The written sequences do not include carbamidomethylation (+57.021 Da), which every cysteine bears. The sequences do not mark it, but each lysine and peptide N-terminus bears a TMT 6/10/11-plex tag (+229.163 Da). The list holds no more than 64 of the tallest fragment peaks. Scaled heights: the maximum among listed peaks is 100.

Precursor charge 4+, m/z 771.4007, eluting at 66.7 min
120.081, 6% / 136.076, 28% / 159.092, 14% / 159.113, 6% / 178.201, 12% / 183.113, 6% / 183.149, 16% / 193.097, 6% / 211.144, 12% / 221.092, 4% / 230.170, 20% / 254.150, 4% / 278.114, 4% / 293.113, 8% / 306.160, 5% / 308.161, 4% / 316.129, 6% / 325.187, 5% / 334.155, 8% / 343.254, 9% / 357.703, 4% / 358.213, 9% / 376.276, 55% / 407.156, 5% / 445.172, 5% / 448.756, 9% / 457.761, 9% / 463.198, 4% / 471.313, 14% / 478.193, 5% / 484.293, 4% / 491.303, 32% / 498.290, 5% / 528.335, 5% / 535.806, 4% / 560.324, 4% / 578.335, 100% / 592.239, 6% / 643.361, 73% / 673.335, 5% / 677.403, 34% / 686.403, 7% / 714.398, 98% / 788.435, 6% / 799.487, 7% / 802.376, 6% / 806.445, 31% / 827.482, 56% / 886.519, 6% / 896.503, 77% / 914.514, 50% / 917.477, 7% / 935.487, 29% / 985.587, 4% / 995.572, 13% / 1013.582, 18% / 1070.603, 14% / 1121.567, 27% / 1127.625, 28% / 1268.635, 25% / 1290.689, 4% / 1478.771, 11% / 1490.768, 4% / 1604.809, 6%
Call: LQGDALSVGGYEANPIFWEEVSDK
P(correct): 99%
Other candidates: none in contention
Mods: only the fixed ones; Calculated mass: 3081.5701 Da; Error: +1.2 ppm; Cleavages seen: 21 of 23; From protein: Sarcosine dehydrogenase, mitochondrial (Sardh, Q99LB7); Position in protein: 322-345; Species: Mus musculus; Precursor neutral mass: 3081.574 Da; Order taken from the database: E12-A13, P15-I16
Fragment assignments: [(376.276, "y1 +K"), (491.303, "y2 +D"), (578.335, "y3 +S"), (677.403, "y4 +V"), (806.445, "y5 +E"), (935.487, "y6 +E"), (1121.567, "y7 +W"), (1268.635, "y8 +F"), (1478.771, "y10 +PI"), (343.254, "b1 +L"), (471.313, "b2 +Q"), (528.335, "b3 +G"), (643.361, "b4 +D"), (714.398, "b5 +A"), (827.482, "b6 +L"), (914.514, "b7 +S"), (1013.582, "b8 +V"), (1070.603, "b9 +G"), (1127.625, "b10 +G"), (1290.689, "b11 +Y"), (1490.768, "b13 +EA"), (1604.809, "b14 +N"), (560.324, "y3-H2O"), (788.435, "y5-H2O"), (917.477, "y6-H2O"), (896.503, "b7-H2O"), (995.572, "b8-H2O"), (686.403, "a5"), (799.487, "a6"), (886.519, "a7"), (985.587, "a8"), (183.149, "PI-CO internal"), (193.097, "GY-CO internal"), (211.144, "PI internal"), (221.092, "GY internal"), (278.114, "GGY internal"), (293.113, "YE internal"), (306.160, "FW-CO internal"), (316.129, "WE internal"), (325.187, "NPI internal"), (334.155, "FW internal"), (358.213, "PIF internal"), (407.156, "GGYE internal"), (445.172, "WEE internal"), (463.198, "FWE internal"), (478.193, "YEAN internal"), (592.239, "FWEE internal"), (673.335, "PIFWE internal"), (802.376, "PIFWEE internal"), (120.081, "imm(F)"), (136.076, "imm(Y)"), (159.092, "imm(W)"), (230.170, "tag ion")]

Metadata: This one is from Mus musculus. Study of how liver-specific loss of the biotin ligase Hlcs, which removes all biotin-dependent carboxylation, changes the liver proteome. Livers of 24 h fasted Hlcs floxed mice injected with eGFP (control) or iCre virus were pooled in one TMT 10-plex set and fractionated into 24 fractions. Sample details: run type: fraction series; material: liver; genotype: Hlcs floxed; time: 24 h fasted; tmt mix: eGFP-injected control and iCre-injected Hlcs liver knockout; fraction: 2. The enzyme used for digestion was trypsin. Measured on Orbitrap Fusion Lumos (HCD).